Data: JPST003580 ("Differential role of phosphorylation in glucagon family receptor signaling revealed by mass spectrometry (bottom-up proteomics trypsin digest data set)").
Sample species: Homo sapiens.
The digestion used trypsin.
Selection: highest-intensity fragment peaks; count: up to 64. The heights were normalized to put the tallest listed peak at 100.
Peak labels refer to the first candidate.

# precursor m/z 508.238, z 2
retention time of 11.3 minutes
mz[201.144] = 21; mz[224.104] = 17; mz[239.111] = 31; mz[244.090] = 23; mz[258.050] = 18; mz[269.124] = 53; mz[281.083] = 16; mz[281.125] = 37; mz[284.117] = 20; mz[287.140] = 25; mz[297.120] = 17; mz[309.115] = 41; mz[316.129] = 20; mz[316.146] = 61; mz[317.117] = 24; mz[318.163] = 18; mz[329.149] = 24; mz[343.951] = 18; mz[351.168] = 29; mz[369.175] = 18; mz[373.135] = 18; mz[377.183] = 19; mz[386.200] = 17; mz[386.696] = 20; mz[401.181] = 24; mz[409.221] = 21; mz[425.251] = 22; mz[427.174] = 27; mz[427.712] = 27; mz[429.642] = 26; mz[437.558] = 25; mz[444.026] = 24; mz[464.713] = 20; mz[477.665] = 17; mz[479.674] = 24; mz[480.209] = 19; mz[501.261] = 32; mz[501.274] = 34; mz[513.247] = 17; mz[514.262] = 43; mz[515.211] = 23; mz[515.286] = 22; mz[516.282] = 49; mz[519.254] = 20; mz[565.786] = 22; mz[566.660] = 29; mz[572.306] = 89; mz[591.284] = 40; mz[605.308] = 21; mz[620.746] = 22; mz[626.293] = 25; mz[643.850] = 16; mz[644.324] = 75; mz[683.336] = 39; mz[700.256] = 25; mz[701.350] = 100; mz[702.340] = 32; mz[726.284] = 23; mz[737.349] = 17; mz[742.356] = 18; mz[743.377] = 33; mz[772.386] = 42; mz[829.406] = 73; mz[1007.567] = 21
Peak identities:
- 316.146: y3 +PAE
- 501.261: y4 +K[Carbamidomethyl]
- 572.306: y5 +A
- 701.350: y6 +E
- 772.386: y7 +A
- 386.696: y7^2
- 829.406: y8 +G
- 244.090: b3 +ADG
- 515.211: b6 +AEA
- 683.336: y6-18
- 297.120: b4-18
- 329.149: int. GAEA
- 373.135: int. DGAE
- 425.251: int. AK[Carbamidomethyl]PA
Likeliest peptide: ADGAEAK[Carbamidomethyl]PAE
Match confidence: uncertain
Alternative assignments: ADGAEAKPAE[Carbamidomethyl] - outside chance
Protein match: Myosin-9 (MYH9, P35579)
Organism: Homo sapiens